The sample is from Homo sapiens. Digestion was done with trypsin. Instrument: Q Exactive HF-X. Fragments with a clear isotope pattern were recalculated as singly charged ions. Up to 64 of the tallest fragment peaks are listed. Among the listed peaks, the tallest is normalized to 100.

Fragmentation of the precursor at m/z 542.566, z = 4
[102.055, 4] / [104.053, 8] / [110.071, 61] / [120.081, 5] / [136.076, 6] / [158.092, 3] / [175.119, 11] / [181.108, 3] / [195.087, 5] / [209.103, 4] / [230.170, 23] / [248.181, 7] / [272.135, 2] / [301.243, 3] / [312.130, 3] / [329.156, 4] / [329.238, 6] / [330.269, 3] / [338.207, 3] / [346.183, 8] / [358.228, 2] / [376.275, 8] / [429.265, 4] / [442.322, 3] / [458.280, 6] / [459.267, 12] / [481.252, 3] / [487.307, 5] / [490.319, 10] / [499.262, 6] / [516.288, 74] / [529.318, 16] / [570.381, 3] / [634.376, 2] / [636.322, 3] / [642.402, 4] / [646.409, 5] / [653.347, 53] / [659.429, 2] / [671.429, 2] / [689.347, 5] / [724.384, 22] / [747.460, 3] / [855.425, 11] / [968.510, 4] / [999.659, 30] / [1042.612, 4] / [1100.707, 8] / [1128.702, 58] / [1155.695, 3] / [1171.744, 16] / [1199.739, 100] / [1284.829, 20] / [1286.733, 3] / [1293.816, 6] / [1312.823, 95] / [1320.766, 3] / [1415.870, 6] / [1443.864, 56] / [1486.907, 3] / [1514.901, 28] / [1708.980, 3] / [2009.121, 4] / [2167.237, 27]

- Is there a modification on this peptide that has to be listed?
  Yes. On the peptide: a TMT 6/10/11-plex tag on the N-terminus and a TMT 6/10/11-plex tag on K5.

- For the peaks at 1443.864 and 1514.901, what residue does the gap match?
  Peak-to-peak difference 71.037; matches alanine (A), residue mass 71.037.

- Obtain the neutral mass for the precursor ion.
  2166.235 Da, which is the difference m/z − 1.00728 multiplied by 4.

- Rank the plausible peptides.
  #1 [TMT6plex]-VEAIK[TMT6plex]EALMAHGLGNR: 99%

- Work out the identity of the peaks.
  175.12 y1; 346.18 y3; 459.27 y4; 516.29 y5; 653.35 y6; 724.38 y7; 855.43 y8; 968.51 y9; 329.24 b1; 458.28 b2; 529.32 b3; 642.40 b4; 999.66 b5; 1128.70 b6; 1199.74 b7; 1312.82 b8; 1443.86 b9; 1514.90 b10; 1708.98 b12; 158.09 y1-NH3; 272.14 y2-NH3; 329.16 y3-NH3; 499.26 y5-NH3; 636.32 y6-NH3; 301.24 a1; 1100.71 a6; 1171.74 a7; 1284.83 a8; 1415.87 a9; 1486.91 a10; 2167.24 precursor; 181.11 int. AH-CO; 195.09 int. HG; 209.10 int. AH; 487.31 int. K[TMT6plex]E; 671.43 int. EAIK[TMT6plex]; 102.06 imm E; 104.05 imm M; 110.07 imm H; 230.17 whole tag

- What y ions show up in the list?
  y1, y3, y4, y5, y6, y7, y8 and y9.

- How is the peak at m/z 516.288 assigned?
  The peak at m/z 516.288 is y5: the last 5 residues (GLGNR), charge 1+.